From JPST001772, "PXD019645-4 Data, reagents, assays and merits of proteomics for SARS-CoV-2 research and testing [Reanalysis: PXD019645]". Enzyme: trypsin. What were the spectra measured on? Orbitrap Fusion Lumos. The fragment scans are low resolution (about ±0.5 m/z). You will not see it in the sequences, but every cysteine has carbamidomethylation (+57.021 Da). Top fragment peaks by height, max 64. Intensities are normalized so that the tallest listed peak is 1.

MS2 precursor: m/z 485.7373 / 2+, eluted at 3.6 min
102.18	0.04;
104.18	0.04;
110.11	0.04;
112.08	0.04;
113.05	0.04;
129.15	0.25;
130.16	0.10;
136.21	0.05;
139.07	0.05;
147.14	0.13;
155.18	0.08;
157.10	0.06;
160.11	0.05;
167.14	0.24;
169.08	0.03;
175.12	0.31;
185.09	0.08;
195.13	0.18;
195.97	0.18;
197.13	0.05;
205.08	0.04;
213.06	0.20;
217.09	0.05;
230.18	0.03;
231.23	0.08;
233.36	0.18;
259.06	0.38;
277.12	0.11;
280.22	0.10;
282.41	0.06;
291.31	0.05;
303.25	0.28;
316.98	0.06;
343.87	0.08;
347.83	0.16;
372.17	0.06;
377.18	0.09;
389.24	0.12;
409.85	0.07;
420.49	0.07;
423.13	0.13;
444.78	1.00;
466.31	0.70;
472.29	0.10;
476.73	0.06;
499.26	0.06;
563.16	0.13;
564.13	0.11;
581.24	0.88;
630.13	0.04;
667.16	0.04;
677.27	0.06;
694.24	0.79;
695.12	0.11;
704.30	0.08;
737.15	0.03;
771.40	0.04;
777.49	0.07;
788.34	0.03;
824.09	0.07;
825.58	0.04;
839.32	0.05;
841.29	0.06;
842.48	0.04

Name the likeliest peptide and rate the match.
#1 EM(ox)LDYKR (confidence 99%)

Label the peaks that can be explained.
a1 at 102.18, immonium Y at 136.21, y1-H2O at 157.10, y1 at 175.12, b2-H2O at 259.06, b2 at 277.12, y4²⁺ at 291.31, y2 at 303.25, y5²⁺ at 347.83, b3-H2O at 372.17, y3 at 466.31, precursor-H2O²⁺ at 476.73, y4 at 581.24, y5 at 694.24, y5 13C at 695.12

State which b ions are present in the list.
b2.

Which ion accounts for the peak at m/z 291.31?
Peak at m/z 291.31, assigned y4²⁺: the last 4 residues (DYKR), charge 2+.

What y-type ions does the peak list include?
y1, y2, y3, y4 and y5.

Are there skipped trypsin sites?
1, namely after K6.